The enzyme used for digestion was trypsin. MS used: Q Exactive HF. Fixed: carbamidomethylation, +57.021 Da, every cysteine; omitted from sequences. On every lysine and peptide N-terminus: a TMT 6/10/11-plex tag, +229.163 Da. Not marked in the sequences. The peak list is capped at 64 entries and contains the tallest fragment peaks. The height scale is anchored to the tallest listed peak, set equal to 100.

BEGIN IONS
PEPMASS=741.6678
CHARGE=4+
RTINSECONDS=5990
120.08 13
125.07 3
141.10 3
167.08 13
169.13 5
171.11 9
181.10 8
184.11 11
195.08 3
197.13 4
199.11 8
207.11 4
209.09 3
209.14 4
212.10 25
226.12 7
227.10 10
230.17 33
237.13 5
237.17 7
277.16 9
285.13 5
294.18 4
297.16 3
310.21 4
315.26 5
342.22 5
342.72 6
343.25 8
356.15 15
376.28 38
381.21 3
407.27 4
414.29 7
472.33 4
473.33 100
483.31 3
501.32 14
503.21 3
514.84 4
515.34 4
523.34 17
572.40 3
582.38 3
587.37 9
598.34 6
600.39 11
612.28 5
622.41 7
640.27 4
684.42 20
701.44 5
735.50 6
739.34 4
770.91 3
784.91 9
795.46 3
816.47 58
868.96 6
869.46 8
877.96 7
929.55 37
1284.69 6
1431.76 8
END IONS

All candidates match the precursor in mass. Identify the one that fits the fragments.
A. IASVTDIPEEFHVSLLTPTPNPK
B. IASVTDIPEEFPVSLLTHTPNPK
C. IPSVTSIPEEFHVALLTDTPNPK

(A)

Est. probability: 99%
Interpreted peaks:
y_1	376.28
y_2	473.33
y_2^2	237.17
y_3	587.37
y_4	684.42
y_4^2	342.72
b_1	343.25
b_2	414.29
b_3	501.32
b_4	600.39
b_5	701.44
b_6	816.47
b_7	929.55
b_10	1284.69
b_11	1431.76
b_12^2	784.91
b_14^2	877.96
b_3-18	483.31
b_4-18	582.38
b_14-18^2	868.96
a_1	315.26
a_4	572.40
int(TP-28)	171.11
int(TP-18)	181.10
int(PN-28)	184.11
int(TP)	199.11
int(PE-18)	209.09
int(HV-28)	209.14
int(PN)	212.10
int(PE)	227.10
int(HV)	237.13
int(FH)	285.13
int(PEE)	356.15
int(PEEF)	503.21
int(PEEFH)	640.27
int(PEEFHV)	739.34
imm F	120.08
tag ion	230.17
b_14-18^2+i	869.46